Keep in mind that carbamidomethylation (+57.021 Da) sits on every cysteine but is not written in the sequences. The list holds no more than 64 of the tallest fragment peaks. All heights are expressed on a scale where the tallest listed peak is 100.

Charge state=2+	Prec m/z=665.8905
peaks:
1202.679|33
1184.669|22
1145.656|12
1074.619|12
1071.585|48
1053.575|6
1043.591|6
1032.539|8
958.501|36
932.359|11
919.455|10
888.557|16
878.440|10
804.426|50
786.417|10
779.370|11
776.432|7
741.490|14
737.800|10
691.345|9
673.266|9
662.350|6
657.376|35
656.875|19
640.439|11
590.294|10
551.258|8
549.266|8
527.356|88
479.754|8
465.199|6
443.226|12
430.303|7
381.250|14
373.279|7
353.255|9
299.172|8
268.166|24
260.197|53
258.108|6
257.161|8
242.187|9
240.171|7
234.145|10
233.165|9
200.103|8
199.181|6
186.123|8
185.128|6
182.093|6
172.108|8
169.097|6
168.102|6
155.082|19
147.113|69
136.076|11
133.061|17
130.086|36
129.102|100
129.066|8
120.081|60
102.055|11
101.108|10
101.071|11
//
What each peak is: 147.113 -> y1, 260.197 -> y2, 373.279 -> y3, 430.303 -> y4, 527.356 -> y5, 640.439 -> y6, 741.490 -> y7, 888.557 -> y8, 1074.619 -> y10, 1145.656 -> y11, 1202.679 -> y12, 186.123 -> b2, 257.161 -> b3, 443.226 -> b5, 590.294 -> b6, 691.345 -> b7, 804.426 -> b8, 958.501 -> b10, 479.754 -> b10++, 1071.585 -> b11, 1184.669 -> b12, 129.102 -> y1-H2O, 130.086 -> y1-NH3, 242.187 -> y2-H2O, 169.097 -> b2-NH3, 786.417 -> b8-H2O, 1053.575 -> b11-H2O, 101.108 -> a1, 776.432 -> a8, 1043.591 -> a11, 657.376 -> p-NH3++, 101.071 -> int. GA-CO, 129.066 -> int. GA, 155.082 -> int. PG, 258.108 -> int. AGE, 268.166 -> int. LPG, 381.250 -> int. LPGL, 102.055 -> immonium E, 120.081 -> immonium F
Peptide candidates: {"KGAGEFTLPGLLK": "firm"}
Modifications: none; Calculated mass: 1329.7656 Da; Backbone bonds with an ion: 11 of 12; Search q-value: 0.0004; From protein: Bacterial DNA-binding family protein (C7S16_6583, A0AAW9CSK5); Protein positions: 58-70; Organism: Burkholderia thailandensis; Measured neutral mass: 1329.766 Da; Residues the ladder does not order: G4-E5

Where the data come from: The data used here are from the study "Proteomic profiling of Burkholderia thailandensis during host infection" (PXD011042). The study's record names Homo sapiens and Burkholderia thailandensis. The study applies BONCAT labelling (azidonorleucine incorporated through an engineered methionyl-tRNA synthetase, then biotin click chemistry and streptavidin enrichment) to Burkholderia thailandensis. It profiles the bacterial proteome during infection of A549 human lung epithelial cells and compares it with bacterial monoculture in LB. Input lysates and enriched eluates were analysed, with three biological replicates per condition for the quantitative comparison. Conditions of this sample: extract: total lysate (input); fraction: gel band 10. Protein digestion was performed with trypsin. Spectra were acquired on Q Exactive.